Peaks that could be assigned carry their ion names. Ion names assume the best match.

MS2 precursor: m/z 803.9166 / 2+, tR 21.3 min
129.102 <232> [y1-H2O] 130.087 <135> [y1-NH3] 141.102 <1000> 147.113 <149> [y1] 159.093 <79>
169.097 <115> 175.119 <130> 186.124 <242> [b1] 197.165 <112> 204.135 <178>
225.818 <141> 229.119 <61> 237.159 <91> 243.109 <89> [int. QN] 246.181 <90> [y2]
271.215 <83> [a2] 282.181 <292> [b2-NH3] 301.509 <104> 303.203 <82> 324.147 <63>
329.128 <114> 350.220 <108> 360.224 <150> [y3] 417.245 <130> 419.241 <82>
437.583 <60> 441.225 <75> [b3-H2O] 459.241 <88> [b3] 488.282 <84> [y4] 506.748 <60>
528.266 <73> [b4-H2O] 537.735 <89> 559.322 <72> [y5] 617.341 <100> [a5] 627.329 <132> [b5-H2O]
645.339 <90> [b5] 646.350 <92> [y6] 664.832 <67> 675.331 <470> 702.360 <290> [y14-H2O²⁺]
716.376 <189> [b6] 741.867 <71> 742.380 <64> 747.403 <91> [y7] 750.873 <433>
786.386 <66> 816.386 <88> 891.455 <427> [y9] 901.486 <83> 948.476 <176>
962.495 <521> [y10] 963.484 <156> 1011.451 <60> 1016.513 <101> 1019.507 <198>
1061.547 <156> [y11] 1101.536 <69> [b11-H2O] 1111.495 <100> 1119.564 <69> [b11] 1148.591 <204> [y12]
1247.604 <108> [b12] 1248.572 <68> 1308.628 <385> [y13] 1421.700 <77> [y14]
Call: (cam)-KLC(cam)SVAGSTSAQNVK
ID confidence: 0.80
Could also be: K(cam)LC(cam)SVAGSTSAQNVK, 0.10
The doubt is over which residue is modified.
Measured neutral mass: 1605.819 Da

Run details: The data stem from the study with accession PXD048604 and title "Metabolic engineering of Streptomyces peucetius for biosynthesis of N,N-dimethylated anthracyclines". Sample source (organism): Streptomyces peucetius subsp. caesius. Digest: trypsin. Instrument: Q Exactive HF (fragmentation by HCD).